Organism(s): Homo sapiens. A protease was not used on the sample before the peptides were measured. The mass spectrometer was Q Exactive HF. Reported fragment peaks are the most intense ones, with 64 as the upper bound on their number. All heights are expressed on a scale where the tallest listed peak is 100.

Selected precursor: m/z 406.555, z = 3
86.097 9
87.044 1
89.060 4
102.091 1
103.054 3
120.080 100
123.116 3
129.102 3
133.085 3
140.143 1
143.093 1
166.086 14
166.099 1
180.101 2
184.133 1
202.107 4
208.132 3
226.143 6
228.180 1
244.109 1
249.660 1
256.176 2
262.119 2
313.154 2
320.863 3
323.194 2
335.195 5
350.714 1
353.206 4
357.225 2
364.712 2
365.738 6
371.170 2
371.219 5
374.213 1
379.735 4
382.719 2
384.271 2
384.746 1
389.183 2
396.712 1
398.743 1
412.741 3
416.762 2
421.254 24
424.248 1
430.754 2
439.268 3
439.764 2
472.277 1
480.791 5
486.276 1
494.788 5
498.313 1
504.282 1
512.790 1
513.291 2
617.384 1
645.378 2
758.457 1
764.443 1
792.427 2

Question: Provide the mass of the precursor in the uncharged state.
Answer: The m/z less the proton mass (1.00728), all multiplied by 3, is 1216.643 Da.

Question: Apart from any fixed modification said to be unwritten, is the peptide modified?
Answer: Yes, specifically oxidation on M7.

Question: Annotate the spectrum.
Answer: y1 at 166.086; y2 at 313.154; b2 at 256.176; b3 at 384.271; b4 at 498.313; b4²⁺ at 249.660; b5 at 645.378; b5²⁺ at 323.194; b6 at 758.457; b6²⁺ at 379.735; b2-NH3²⁺ at 120.080; b6-NH3²⁺ at 371.219; a2 at 228.180; a5 at 617.384; internal NF at 262.119; Imm-L/I at 86.097

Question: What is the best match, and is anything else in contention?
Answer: RVKNFLM(+15.99)FF
Chance of being right: 99%

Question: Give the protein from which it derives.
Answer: UDP-glucuronosyltransferase 3A1 (UGT3A1, Q6NUS8), residues 200 to 208 (shared; other genes: 1).